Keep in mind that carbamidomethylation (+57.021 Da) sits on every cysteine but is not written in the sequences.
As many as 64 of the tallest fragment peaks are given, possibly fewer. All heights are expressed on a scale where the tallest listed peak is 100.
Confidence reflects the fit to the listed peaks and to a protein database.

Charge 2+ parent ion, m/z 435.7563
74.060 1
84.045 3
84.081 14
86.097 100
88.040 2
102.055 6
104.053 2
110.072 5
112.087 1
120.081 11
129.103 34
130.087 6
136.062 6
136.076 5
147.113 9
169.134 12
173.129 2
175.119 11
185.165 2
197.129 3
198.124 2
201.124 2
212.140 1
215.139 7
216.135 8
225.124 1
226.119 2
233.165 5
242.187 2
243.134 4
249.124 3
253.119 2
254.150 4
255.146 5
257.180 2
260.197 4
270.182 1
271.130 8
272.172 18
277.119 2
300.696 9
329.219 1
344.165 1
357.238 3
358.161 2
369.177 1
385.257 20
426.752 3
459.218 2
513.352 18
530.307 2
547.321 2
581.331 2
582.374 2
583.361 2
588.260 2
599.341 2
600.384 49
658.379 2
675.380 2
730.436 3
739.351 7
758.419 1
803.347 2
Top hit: (ac)-DISLRPK, 0.98
Modified residues: acetylation on the N-terminus; Monoisotopic mass: 869.4971 Da; Error: +1.1 ppm; Explained intensity: 60%; Bonds covered: 4 of 6
Marked peaks: 84.08 [imm K-NH3] | 86.10 [imm L/I] | 88.04 [imm D] | 112.09 [imm R-NH3] | 129.10 [y1-H2O+] | 130.09 [y1-NH3+] | 147.11 [y1+] | 173.13 [int IS-CO] | 201.12 [int IS] | 243.13 [a2+] | 253.12 [b2-H2O+] | 257.18 [y4++] | 271.13 [b2+] | 300.70 [y5++] | 357.24 [y6++] | 358.16 [b3+] | 426.75 [prec-H2O++] | 513.35 [y4+] | 582.37 [y5-H2O+] | 583.36 [y5-NH3+] | 600.38 [y5+]

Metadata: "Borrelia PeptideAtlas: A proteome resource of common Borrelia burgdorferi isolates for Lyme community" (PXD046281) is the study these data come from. Sample: Borreliella burgdorferi. Recorded for this sample: run type: fraction series; strain: B31-5A4; extract: total proteome, high pH reversed-phase fractionation; fraction: fraction 1.